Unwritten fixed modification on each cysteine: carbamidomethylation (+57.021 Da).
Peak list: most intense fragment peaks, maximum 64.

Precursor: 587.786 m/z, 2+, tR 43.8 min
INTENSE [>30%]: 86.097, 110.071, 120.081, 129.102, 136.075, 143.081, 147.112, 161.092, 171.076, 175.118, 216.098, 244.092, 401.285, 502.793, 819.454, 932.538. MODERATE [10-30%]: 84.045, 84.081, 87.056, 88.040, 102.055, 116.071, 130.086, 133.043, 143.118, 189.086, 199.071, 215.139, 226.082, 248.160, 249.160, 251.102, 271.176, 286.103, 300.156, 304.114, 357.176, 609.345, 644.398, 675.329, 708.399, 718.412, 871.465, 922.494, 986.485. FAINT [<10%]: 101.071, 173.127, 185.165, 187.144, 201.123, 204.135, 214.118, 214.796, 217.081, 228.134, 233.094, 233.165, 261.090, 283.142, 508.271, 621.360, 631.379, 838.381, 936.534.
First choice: STDYSLM(ox)ITK
Est. probability: 99%
Modifications: oxidation on M7
Molecular formula: C50H83N11O19S
Intensity explained: 43%
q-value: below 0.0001
Observed mass: 1173.557 Da
Peak annotations: L/I immonium at 86.097, Y immonium at 136.075, y1-H2O+ at 129.102, y1+ at 147.112, a2+ at 161.092, b2-H2O+ at 171.076, b2+ at 189.086, y8+ at 986.485, K-NH3 immonium at 84.081, y6+ at 708.399, y1-NH3+ at 130.086, b3-H2O+ at 286.103, y7+ at 871.465, y8-CH4SO+ at 922.494, b3+ at 304.114, y6-CH4SO+ at 644.398, D immonium at 88.040, y2+ at 248.160, y4+ at 508.271, y5+ at 621.360
Probable co-eluting peptide: NELTSLNSGIK/2 at m/z 588.32, with b2+ at 244.092, b3+ at 357.176, y6+ at 631.379, y7+ at 718.412, y8+ at 819.454, y9+ at 932.538

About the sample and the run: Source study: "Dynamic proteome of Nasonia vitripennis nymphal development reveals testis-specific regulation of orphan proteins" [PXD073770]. The analysed material came from Nasonia vitripennis. Enzyme: trypsin. Recorded on Q Exactive HF.